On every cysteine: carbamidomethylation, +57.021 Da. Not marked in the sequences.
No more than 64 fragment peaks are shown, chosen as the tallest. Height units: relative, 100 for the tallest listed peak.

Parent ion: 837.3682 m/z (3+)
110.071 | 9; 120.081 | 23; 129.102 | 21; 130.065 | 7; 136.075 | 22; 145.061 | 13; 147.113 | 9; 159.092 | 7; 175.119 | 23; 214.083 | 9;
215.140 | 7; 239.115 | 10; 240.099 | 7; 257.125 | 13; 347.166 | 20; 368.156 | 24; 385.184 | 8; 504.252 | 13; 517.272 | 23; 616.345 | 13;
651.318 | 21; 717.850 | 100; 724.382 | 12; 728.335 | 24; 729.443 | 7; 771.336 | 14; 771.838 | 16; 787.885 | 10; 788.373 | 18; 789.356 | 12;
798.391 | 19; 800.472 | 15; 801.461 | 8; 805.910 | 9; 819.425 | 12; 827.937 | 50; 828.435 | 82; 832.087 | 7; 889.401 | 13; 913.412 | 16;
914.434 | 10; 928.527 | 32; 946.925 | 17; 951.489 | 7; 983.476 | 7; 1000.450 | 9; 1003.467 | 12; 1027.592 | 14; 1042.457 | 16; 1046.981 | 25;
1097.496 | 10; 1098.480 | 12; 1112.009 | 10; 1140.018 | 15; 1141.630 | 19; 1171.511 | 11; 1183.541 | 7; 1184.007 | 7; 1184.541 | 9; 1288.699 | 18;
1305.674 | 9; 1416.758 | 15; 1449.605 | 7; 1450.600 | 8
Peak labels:
Imm-F	120.081
Imm-Y	136.075
b2	145.061
y1	175.119
b3-18	214.083
y4	504.252
y5	651.318
y12(2+)	789.356
y6	798.391
y14(2+)	889.401
y7	913.412
y15(2+)	946.925
y16(2+)	1003.467
y8	1042.457
y17(2+)	1046.981
y19(2+)	1140.018
y9	1171.511
y20(2+)	1183.541
y11	1449.605
y11 13C	1450.600
Possible sequences:
- GSSGESIDSIKDYEEDFFQNSR, firm
Mods: none | Chemical formula: C106H156N28O43 | Theoretical neutral mass: 2509.0881 Da | Precursor error: -2.1 ppm | Matched intensity: 29% | Bond coverage: 15 of 21 | Precursor neutral mass: 2509.083 Da | Residues whose order the peaks leave open: G1-S2, G4-E5, S9-I10, D12-Y13, Q19-S21
Likely also present: QQQFNVQALVAVGDR (2+), giving b2 257.125, y3 347.166, b3 385.184, y5 517.272, y6 616.345, y9 928.527, y10 1027.592, y11 1141.630, y12 1288.699, y13 1416.758

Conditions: Biological source: Scophthalmus maximus. The sample was digested using trypsin. The instrument was Q Exactive HF, and the fragmentation method was HCD.